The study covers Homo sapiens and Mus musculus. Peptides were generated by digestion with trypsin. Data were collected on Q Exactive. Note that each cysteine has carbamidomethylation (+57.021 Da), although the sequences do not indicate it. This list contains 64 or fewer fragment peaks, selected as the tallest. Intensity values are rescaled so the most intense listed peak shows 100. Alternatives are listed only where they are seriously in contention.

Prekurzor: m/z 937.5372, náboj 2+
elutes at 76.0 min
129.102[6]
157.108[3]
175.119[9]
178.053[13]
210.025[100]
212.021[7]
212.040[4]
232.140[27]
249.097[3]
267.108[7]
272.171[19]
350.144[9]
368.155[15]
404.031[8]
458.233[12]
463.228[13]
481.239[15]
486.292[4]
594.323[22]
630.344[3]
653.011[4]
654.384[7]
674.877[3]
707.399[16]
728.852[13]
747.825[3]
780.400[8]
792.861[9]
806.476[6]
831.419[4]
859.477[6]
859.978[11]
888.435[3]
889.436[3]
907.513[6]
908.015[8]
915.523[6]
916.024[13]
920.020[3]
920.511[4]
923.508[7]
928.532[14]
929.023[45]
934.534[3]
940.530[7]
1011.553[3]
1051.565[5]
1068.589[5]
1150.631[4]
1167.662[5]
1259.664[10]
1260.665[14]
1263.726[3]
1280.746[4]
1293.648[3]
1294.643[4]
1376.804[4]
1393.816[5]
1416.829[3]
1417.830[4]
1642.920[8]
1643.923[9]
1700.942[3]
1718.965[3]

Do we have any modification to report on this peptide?
Yes. To report: acetylation on the N-terminus.

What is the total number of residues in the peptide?
16 residues long.

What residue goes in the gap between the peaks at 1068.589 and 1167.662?
The residue matching the gap of 99.073 is valine (V), residue mass 99.068.

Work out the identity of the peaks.
m/z 175.119: y1 +R
m/z 232.140: y2 +G
m/z 458.233: y4 +PE
m/z 940.530: y8
m/z 1068.589: y9 +Q
m/z 1167.662: y10 +V
m/z 1280.746: y11 +L
m/z 1393.816: y12 +L
m/z 267.108: b2 +[Acetyl]-SH
m/z 368.155: b3 +T
m/z 481.239: b4 +I
m/z 594.323: b5 +L
m/z 806.476: b7 +LV
m/z 934.534: b8 +Q
m/z 1416.829: b12
m/z 1642.920: b14 +PE
m/z 157.108: y1-H2O
m/z 923.508: y8-NH3
m/z 1051.565: y9-NH3
m/z 1150.631: y10-NH3
m/z 1376.804: y12-NH3
m/z 249.097: b2-H2O
m/z 350.144: b3-H2O
m/z 463.228: b4-H2O
m/z 928.532: precursor-H2O++
m/z 929.023: precursor-NH3++
m/z 1417.830: b12 iso1
m/z 1643.923: b14 iso1

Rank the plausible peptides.
1. [Acetyl]-SHTILLVQPTKRPEGR, probability 0.99

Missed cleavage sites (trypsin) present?
1, after K11.

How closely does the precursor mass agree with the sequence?
The m/z should be 937.5340 in theory, so the error is +3.4 ppm.

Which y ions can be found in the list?
y1, y2, y4, y8, y9, y10, y11 and y12.